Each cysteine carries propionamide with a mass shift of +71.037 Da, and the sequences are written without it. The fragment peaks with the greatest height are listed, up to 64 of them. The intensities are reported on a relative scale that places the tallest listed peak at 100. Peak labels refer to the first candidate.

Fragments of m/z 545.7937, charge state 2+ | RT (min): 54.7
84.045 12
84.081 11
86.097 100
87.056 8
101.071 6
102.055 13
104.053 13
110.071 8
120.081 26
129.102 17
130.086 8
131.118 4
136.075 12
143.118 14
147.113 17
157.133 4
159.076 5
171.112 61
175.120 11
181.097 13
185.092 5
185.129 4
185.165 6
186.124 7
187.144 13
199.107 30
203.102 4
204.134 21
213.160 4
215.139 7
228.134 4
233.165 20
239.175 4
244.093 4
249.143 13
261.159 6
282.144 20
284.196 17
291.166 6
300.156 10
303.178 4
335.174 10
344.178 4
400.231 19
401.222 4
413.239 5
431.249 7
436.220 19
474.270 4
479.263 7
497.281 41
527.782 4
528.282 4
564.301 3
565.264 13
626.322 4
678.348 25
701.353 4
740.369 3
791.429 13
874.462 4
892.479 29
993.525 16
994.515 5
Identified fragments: 147.113 = y1, 204.134 = y2, 335.174 = y3, 436.220 = y4, 565.264 = y5, 678.348 = y6, 791.429 = y7, 892.479 = y8, 993.525 = y9, 199.107 = b2, 300.156 = b3, 413.239 = b4, 129.102 = y1-18, 130.086 = y1-17, 186.124 = y2-18, 874.462 = y8-18, 181.097 = b2-18, 282.144 = b3-18, 171.112 = a2, 185.092 = int TT-18, 187.144 = int TL-28, 203.102 = int TT, 215.139 = int TL, 344.178 = int LET, 84.045 = Imm-E-18, 84.081 = Imm-K-17, 86.097 = Imm-L/I, 102.055 = Imm-E, 104.053 = Imm-M
What it could be:
  PTTLLETMGK: 99%
Modifications: none | Intensity explained: 63% | Bond coverage: 9 of 9 | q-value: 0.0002 | From protein: UDP-glucuronosyltransferase (LOC100138004, E1BBB3) | Species: Bos taurus

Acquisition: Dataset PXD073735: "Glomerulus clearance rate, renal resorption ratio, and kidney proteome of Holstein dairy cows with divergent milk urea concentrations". Sample organism: Bos taurus. Recorded for this sample: strain: German Holstein; material: kidney cortex and medulla; medium: total mixed ration, 15% crude protein. The protease used was trypsin. The instrument in this experiment was Q Exactive HF.